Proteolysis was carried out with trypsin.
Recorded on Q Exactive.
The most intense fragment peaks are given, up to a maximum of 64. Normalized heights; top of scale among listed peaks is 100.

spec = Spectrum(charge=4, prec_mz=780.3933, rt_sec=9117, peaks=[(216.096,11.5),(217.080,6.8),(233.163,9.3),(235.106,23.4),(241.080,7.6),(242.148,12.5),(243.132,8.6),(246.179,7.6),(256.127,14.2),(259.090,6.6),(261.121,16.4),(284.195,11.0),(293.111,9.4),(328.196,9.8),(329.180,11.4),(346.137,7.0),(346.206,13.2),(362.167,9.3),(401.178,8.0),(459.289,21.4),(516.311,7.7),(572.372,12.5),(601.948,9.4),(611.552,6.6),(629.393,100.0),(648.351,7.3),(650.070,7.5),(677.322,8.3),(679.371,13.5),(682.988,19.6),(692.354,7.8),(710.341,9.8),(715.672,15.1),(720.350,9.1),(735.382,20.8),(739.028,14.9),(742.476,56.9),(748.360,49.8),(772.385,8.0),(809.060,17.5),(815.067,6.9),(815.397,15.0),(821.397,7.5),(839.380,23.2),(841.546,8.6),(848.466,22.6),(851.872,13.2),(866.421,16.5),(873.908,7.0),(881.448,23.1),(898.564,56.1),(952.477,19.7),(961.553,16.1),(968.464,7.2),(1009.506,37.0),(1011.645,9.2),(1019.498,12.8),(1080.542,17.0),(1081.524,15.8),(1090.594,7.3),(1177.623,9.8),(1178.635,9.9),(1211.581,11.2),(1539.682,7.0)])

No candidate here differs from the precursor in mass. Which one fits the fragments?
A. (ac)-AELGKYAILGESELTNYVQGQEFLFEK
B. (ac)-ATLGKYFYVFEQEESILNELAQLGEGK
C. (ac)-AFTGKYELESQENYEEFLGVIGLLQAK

Option C. Matches (b and y ions) = 0 for A, 0 for B and 15 for C.

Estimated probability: 0.99
Marked peaks: 216.096 [int. SQ], 217.080 [int. ES], 241.080 [int. EE-H2O], 242.148 [int. LQ], 243.132 [int. EL], 259.090 [int. EE], 261.121 [b2], 284.195 [int. IGL], 293.111 [int. YE], 328.196 [y3-H2O], 329.180 [y3-NH3], 346.206 [y3], 362.167 [b3], 401.178 [b4-H2O], 459.289 [y4], 572.372 [y5], 629.393 [y6], 710.341 [b6], 742.476 [y7], 839.380 [b7], 841.546 [y8], 851.872 [b14²⁺], 898.564 [y9], 952.477 [b8], 1011.645 [y10], 1539.682 [b13]